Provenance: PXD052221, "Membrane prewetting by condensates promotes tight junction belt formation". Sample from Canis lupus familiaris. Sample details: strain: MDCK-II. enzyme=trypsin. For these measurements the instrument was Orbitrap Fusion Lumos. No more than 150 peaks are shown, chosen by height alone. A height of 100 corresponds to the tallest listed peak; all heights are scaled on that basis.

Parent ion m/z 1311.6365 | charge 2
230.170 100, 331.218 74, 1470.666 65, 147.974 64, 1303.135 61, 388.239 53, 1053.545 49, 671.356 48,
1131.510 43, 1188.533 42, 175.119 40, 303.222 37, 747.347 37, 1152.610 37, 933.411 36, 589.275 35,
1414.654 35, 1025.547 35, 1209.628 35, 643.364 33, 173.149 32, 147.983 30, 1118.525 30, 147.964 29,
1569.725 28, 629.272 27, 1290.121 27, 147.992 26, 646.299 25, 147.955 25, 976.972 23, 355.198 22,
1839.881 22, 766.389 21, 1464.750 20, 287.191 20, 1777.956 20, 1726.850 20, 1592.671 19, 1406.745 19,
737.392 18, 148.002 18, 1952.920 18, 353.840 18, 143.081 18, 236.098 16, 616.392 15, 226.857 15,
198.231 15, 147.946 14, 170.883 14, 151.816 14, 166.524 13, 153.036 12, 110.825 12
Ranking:
#1 (tmt)-TGP(ox)P(ox)GP(ox)P(ox)GVVGPQGPTGETGPMGER (prob. 0.75)
Peak labels:
mz,ion
175.119,y1
230.170,cleaved tag
303.222,a1
331.218,b1
388.239,b2
589.275,y5
629.272,y6-17
643.364,a5
646.299,y6
671.356,b5
747.347,y7
766.389,b6-18
933.411,y9
1025.547,a9
1053.545,b9
1131.510,y11
1152.610,b10
1188.533,y12
1209.628,b11
1303.135,precursor-17^2
1470.666,y15
1569.725,y16